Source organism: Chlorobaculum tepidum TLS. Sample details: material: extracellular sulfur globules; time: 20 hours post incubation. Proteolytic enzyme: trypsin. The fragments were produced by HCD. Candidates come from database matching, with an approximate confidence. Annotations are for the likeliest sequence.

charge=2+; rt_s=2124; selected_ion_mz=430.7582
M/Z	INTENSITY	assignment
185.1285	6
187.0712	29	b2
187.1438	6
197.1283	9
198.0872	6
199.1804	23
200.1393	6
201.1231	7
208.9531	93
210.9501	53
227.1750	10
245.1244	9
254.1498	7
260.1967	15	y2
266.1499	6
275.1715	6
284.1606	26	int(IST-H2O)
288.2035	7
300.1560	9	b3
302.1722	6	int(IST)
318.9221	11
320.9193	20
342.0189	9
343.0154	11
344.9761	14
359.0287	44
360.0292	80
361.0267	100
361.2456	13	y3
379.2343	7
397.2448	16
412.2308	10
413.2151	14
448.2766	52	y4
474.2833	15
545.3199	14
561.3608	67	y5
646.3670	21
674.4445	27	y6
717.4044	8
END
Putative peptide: DAIISTIK - 99%
PTMs: none | Chemical formula: C38H69N9O13 | Precursor error: +0.4 ppm | Matched intensity: 27% | Bonds covered: 5 of 7 | Protein's organism: Chlorobaculum tepidum | Precursor neutral mass: 859.502 Da | Order taken from the database: D1-A2, I7-K8